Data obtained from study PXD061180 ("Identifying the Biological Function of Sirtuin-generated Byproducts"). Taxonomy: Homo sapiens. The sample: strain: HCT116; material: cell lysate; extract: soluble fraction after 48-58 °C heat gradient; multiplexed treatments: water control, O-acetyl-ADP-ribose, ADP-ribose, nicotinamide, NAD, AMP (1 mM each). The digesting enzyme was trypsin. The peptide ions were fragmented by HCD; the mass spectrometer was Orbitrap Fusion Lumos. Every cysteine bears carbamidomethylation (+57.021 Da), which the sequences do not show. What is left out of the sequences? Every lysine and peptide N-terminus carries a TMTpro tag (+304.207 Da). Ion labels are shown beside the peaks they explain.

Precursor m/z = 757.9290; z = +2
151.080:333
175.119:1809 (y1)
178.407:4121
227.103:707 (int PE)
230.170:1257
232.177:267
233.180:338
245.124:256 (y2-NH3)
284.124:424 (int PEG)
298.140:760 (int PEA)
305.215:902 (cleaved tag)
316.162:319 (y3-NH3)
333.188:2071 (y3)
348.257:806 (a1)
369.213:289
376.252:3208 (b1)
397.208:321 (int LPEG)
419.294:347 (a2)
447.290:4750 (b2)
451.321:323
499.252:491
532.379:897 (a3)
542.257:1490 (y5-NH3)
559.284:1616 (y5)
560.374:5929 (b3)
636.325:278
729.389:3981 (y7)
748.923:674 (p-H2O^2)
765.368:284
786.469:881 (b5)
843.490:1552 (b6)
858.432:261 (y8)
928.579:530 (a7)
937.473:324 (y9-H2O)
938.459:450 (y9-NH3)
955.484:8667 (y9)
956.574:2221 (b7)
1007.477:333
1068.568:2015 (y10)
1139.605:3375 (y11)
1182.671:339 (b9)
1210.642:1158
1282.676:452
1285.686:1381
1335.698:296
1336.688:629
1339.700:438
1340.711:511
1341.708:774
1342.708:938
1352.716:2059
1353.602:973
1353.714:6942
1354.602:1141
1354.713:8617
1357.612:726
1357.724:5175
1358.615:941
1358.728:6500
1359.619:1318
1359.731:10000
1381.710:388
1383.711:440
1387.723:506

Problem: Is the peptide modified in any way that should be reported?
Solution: No modification to report.

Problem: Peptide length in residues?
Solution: 12 residues in total.

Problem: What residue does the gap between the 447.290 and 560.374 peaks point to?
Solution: With a residue mass of 113.084, leucine or isoleucine (L/I) matches the gap of 113.084.

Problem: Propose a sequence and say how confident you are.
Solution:
1. AALPEGLPEASR (confidence 0.99)

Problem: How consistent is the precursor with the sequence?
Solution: +0.6 ppm, based on a calculated m/z of 757.9285.

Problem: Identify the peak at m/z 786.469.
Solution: Identity of m/z 786.469: b5 - the first 5 residues (AALPE), charge 1+.

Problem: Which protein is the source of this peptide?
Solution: Growth/differentiation factor 15 (GDF15, Q99988), residues 108 to 119.